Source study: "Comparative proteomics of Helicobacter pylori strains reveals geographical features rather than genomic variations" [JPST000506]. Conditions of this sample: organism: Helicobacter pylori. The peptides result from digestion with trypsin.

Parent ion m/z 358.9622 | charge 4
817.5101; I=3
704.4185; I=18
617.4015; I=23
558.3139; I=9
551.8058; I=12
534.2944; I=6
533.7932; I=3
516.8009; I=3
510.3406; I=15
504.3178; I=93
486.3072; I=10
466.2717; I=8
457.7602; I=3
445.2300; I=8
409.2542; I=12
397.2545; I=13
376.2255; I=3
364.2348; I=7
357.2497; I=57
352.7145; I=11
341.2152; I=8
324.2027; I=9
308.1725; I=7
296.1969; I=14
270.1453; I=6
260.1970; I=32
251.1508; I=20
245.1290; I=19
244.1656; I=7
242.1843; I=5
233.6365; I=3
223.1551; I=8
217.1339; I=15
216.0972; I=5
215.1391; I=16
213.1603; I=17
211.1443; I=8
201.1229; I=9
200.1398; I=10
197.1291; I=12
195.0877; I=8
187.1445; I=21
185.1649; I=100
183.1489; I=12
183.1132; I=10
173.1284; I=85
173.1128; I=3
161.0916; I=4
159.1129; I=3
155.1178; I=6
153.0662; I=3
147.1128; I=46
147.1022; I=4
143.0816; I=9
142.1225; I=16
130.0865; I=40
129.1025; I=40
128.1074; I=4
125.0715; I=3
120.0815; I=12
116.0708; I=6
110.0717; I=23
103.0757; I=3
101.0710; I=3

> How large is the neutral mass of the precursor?
1431.820 Da, from (m/z − 1.00728) × 4.

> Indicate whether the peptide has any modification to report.
None to report.

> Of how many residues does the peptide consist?
13 amino acid residues.

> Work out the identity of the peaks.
[(147.1128, "y1"), (260.1970, "y2"), (397.2545, "y3"), (510.3406, "y4"), (324.2027, "y5^2+"), (704.4185, "y6"), (352.7145, "y6^2+"), (817.5101, "y7"), (409.2542, "y7^2+"), (466.2717, "y8^2+"), (516.8009, "y9^2+"), (215.1391, "b2"), (129.1025, "y1-H2O"), (130.0865, "y1-NH3"), (242.1843, "y2-H2O"), (457.7602, "y8-NH3^2+"), (551.8058, "y10-NH3^2+"), (197.1291, "b2-H2O"), (296.1969, "b3-H2O"), (187.1445, "a2"), (308.1725, "int. LGH"), (364.2348, "int. LHI"), (445.2300, "int. GHLH"), (110.0717, "immonium H")]

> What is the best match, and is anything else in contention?
ITVSTNLGHLHIK (confidence 99%)

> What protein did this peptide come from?
CusA/CzcA family heavy metal efflux RND transporter (C2842_04975, A0AAN1MWU2, Helicobacter pylori), residues 244 to 256 (shared; other genes: 37).

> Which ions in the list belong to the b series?
b2.

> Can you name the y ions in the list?
y1, y2, y3, y4, y5, y6, y7, y8 and y9.

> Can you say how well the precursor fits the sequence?
The theoretical value, m/z 358.9622, yields a relative error of -0.1 ppm.